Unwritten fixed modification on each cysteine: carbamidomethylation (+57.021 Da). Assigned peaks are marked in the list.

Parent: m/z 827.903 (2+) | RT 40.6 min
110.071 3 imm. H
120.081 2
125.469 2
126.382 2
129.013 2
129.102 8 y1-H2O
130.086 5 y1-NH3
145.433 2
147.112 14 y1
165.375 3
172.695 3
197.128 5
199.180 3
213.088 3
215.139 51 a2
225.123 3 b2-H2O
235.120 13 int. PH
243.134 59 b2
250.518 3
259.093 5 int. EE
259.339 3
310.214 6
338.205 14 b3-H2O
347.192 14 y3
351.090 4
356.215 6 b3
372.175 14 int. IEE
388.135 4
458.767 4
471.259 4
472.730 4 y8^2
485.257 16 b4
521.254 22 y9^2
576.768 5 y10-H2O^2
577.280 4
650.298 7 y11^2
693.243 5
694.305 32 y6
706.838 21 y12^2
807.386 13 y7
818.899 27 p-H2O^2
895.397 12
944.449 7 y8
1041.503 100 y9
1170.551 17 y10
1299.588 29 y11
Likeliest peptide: EIIEEPHITMDAEK 99%
Modified residues: none; Calculated monoisotopic mass: 1653.7920 Da; Bonds covered: 9 of 13; Protein: Protein FAM221B (FAM221B, A6H8Z2); Residues the ladder does not order: E1-I2, T9-D11, A12-E13

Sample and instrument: Species: Homo sapiens. Fragmentation: HCD.